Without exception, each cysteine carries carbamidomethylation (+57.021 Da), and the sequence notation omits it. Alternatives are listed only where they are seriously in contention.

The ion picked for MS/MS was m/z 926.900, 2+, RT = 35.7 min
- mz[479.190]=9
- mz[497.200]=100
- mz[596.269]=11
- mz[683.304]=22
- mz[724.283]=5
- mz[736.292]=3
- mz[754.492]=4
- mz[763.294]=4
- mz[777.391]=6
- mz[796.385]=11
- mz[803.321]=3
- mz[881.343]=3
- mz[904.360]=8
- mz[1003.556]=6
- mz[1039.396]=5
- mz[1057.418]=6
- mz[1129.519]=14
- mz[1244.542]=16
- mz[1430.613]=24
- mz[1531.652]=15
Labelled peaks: y(4)-H2O 479.190 | y(4) 497.200 | y(5) 596.269 | y(6) 683.304 | b(7) 724.283 | b(8)-H2O 763.294 | y(7) 796.385 | b(10)-H2O 1039.396 | b(10) 1057.418 | y(10) 1129.519 | y(11) 1244.542 | y(13) 1430.613 | y(14) 1531.652
Sequence: TGYTGEDGFEISVPDEH
Conf.: secure
Modified residues: none; Chemical formula: C80H113N19O32; Calculated monoisotopic mass: 1851.7799 Da; Backbone bonds with an ion: 8 of 16; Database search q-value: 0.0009; Neutral mass: 1851.785 Da

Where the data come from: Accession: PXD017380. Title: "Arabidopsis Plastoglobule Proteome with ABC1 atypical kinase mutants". Taxonomy: Arabidopsis thaliana. Sample details: strain: Col-0; time: 2.5 weeks growth; medium: soil, 16 hour photoperiod. Peptides were produced with trypsin as the protease. Acquisition instrument: Q Exactive.